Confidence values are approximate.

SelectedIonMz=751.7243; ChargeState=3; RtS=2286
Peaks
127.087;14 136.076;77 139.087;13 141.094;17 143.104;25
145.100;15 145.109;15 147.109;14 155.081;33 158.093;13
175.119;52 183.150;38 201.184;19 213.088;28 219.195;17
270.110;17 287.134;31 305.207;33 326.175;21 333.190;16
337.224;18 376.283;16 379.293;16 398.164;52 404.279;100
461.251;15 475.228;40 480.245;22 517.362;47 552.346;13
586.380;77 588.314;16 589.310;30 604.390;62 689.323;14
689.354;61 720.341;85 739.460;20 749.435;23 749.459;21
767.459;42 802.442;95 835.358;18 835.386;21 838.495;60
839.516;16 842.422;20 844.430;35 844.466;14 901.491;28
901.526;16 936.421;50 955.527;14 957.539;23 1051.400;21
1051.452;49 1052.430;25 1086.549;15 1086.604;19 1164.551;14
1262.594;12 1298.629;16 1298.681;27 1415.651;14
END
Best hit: [+304.2054]-VLSYAPGPLDTDMQQSAR
Est. probability: 90%
Molecular formula: C90[13C]7H157N26[15N]O32S | Error: +4.3 ppm | Explained intensity: 50% | Bond coverage: 14 of 17 | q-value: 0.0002 | Source protein: Sepiapterin reductase (SPR, A0ABI7XKL8) | Position in protein: 199-216 | Precursor neutral mass: 2252.151 Da | Order not fixed by the main ion series: P6-P8, S16-A17
Peaks accounted for:
404.279 b1
720.341 y6
586.380 b3-H2O
136.076 Y immonium
604.390 b3
838.495 b5
175.119 y1
936.421 y8
1051.452 y9
517.362 b2
767.459 b4
155.081 internal PG
287.134 internal QSA
589.310 y5
480.245 internal PGPLD
835.386 y7
749.459 b4-H2O
376.283 a1
333.190 y3
461.251 y4
1415.651 y13
127.087 internal PG-CO
1164.551 y10
158.093 y1-NH3

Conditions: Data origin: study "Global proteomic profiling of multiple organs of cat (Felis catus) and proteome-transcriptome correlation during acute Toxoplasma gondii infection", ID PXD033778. In terms of species, the sample is from Felis catus. The sample: time: 7 days post-infection. Digestion of the proteins employed trypsin. Analysis was carried out on TripleTOF 5600.